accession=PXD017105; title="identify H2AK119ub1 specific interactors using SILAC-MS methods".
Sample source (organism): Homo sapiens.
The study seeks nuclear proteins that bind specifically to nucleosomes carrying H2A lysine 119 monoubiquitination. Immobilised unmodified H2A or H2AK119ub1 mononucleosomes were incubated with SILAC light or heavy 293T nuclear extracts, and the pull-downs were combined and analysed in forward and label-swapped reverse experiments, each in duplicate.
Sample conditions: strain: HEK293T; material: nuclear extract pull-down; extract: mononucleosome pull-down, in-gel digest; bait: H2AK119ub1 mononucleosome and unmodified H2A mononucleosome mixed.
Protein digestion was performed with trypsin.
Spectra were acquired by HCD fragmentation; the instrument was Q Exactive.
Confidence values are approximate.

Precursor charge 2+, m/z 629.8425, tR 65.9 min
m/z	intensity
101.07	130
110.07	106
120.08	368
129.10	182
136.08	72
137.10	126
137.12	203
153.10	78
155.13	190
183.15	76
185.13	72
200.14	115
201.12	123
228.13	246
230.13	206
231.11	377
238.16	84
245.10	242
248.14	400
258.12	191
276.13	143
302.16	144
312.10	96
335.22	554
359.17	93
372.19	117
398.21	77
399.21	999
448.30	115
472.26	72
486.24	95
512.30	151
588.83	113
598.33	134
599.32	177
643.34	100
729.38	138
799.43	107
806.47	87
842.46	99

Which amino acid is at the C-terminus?
K, lysine.

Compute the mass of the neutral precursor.
The calculation (m/z − 1.00728) × 2 returns 1257.670 Da.

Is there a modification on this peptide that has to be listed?
Yep: oxidation on M9 and a heavy SILAC label on K10.

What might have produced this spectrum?
QFINLMLPM(ox)K(+8) [99%]

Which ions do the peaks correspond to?
a(1): 101.07
immonium F: 120.08
y(1)-H2O: 137.12
y(1): 155.13
internal IN-CO: 200.14
internal IN: 228.13
y(2)-CH4SO: 238.16
internal PM(ox): 245.10
a(2): 248.14
b(2)-H2O: 258.12
b(2): 276.13
y(2): 302.16
y(3)-CH4SO: 335.22
internal NLM: 359.17
b(3)-NH3: 372.19
y(3): 399.21
y(4)-CH4SO: 448.30
internal INLM: 472.26
b(4)-NH3: 486.24
y(4): 512.30
b(5)-H2O: 598.33
b(5)-NH3: 599.32
y(5): 643.34
b(6)-H2O: 729.38
y(7)-CH4SO: 806.47
b(7)-H2O: 842.46

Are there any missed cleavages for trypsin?
Zero missed sites.

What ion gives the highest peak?
m/z 399.21 is due to y(3), that is, the last 3 residues (PMK), charge 1+.